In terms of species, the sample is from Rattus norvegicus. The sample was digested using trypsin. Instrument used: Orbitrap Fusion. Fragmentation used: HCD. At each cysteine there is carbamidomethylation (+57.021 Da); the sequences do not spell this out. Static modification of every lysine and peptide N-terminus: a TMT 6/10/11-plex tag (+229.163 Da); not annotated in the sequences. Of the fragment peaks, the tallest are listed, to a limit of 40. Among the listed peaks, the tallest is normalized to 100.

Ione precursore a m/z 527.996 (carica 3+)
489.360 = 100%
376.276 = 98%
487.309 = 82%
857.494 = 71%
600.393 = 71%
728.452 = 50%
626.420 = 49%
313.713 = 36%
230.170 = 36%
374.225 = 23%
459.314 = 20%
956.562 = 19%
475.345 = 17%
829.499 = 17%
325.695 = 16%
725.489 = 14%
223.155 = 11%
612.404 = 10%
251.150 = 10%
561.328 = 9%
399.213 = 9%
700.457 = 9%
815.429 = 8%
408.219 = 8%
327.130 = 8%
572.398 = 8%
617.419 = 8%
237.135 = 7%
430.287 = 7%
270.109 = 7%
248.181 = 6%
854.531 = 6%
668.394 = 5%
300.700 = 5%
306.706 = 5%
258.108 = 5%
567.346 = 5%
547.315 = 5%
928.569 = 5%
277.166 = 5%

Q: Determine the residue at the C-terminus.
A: The residue is lysine (K).

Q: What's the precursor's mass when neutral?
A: The neutral mass is 1580.966 Da, from (m/z − 1.00728) × 3.

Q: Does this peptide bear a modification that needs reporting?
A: Nope.

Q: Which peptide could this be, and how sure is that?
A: GSILQEVHLK, probability 0.99

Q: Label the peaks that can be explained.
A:
| m/z | ion |
|---|---|
| 376.276 | y1 |
| 489.360 | y2 |
| 626.420 | y3 |
| 313.713 | y3^2+ |
| 725.489 | y4 |
| 854.531 | y5 |
| 374.225 | b2 |
| 487.309 | b3 |
| 600.393 | b4 |
| 728.452 | b5 |
| 857.494 | b6 |
| 956.562 | b7 |
| 547.315 | b8^2+ |
| 459.314 | a3 |
| 572.398 | a4 |
| 700.457 | a5 |
| 829.499 | a6 |
| 928.569 | a7 |
| 223.155 | int(HL-28) |
| 237.135 | int(VH) |
| 251.150 | int(HL) |
| 258.108 | int(QE) |
| 230.170 | cleaved tag |

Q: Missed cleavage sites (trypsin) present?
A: No missed cleavages.